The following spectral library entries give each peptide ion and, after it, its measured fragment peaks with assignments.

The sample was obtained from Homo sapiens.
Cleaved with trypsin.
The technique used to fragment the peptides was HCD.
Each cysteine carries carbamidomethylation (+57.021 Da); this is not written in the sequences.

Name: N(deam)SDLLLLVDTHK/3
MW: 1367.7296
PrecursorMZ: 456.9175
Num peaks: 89
110.072 31 immonium H
111.056 2
112.040 3
120.081 2
123.070 2
129.066 15
129.102 4 y1-H2O
130.050 4
130.087 4 y1-NH3
133.086 19
138.067 2
139.639 2
141.105 2
146.094 2
147.113 3 y1
149.264 2
156.077 6
157.061 24
158.045 2
175.072 25 a2
177.113 5
183.114 3
185.056 15 b2-H2O
185.165 7 int LV-CO
199.181 34 int LL-CO
201.124 31 int DL-CO
203.067 13 b2
204.076 2
213.160 3 int LV
221.104 2 int TH-H2O
227.176 32 int LL
229.119 33 int DL
239.114 20 int TH
243.545 2
250.987 5
257.124 5
266.162 21 y2-H2O
270.146 3
284.172 37 y2
296.194 4
300.083 17 b3-H2O
300.161 6 y5²⁺
316.150 19 int SDL
318.094 48 b3
336.129 4 int DTH-H2O
342.202 27 int DLL
354.142 5 int DTH
356.703 6 y6²⁺
367.162 3
367.209 3 y3-H2O
368.149 4
372.147 5
385.175 7
385.220 41 y3
386.158 4
403.184 5 a4
413.168 14 b4-H2O
413.247 4 y7²⁺
425.216 7
429.237 13 int SDLL
431.178 39 b4
453.212 6 int VDTH
455.290 5 int DLLL
469.788 5 y8²⁺
471.220 5
481.238 3
482.235 13 y4-H2O
498.260 13
499.247 6
500.248 78 y4
516.267 11 a5
526.252 13 b5-H2O
526.326 5 y9²⁺
538.303 5
542.316 4
544.264 28 b5
566.293 3
581.304 12 y5-H2O
584.304 6
599.315 100 y5
627.863 4
630.351 3
639.336 13 b6-H2O
657.345 19 b6
694.387 6 y6-H2O
712.399 84 y6
825.484 40 y7
938.568 6 y8
955.013 3
ID confidence: 0.99

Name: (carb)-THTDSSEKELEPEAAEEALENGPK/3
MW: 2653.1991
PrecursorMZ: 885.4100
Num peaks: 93
186.075 5
195.087 7
195.113 9
197.128 4
199.108 37 int EP-CO
201.086 9 int EA
201.122 8
204.086 19
212.139 6
213.124 4
215.138 9 int EL-CO
225.125 5 int EL-H2O
226.117 18
226.155 8 y2-H2O
227.102 49 int EP
234.215 8
239.113 39 int HT
240.135 6 int EK-H2O
243.134 7 int EL
244.165 6 y2
258.144 5 int EK
264.109 23 b2-H2O
269.122 4 int NGP
282.120 26 b2
298.138 36 int PEA
301.187 23 y3
338.136 6
340.162 9
341.178 4
369.174 14 int PEAA
383.166 5 b3
397.521 5
398.203 7 y4-NH3
415.230 46 y4
419.138 5 int DSSE
455.191 7
457.250 20
480.206 6
490.208 5
498.208 8
499.216 8
500.277 6
514.239 5
520.718 7 b9-H2O²⁺
526.256 5 y5-H2O
527.246 5 y5-NH3
530.224 6
544.271 35 y5
585.223 7 b5
627.266 6
628.268 7
654.249 7 b6-H2O
657.357 30 y6
658.371 7
668.817 7 y13-H2O²⁺
677.826 9 y13²⁺
678.329 23
690.841 7
698.309 7
699.307 7 b12²⁺
728.394 30 y7
740.288 5
741.298 6
783.295 9 b7-H2O
784.275 7
790.372 9 y15-NH3²⁺
801.303 22 b7
801.885 9
803.393 7
811.390 7
818.320 9
820.917 20
821.415 26
821.931 16
822.407 7
843.427 7
853.908 7
856.391 6
857.435 33 y8
929.410 7
968.480 5 y9-H2O
986.481 43 y9
1057.511 52 y10
1110.585 6
1111.500 7 b20-H2O²⁺
1128.550 51 y11
1257.576 38 y12
1283.531 7 b11-NH3
1300.571 22 b11
1337.621 18 y13-NH3
1354.646 100 y13
1466.667 6 y14-NH3
1596.745 6
ID confidence: 0.99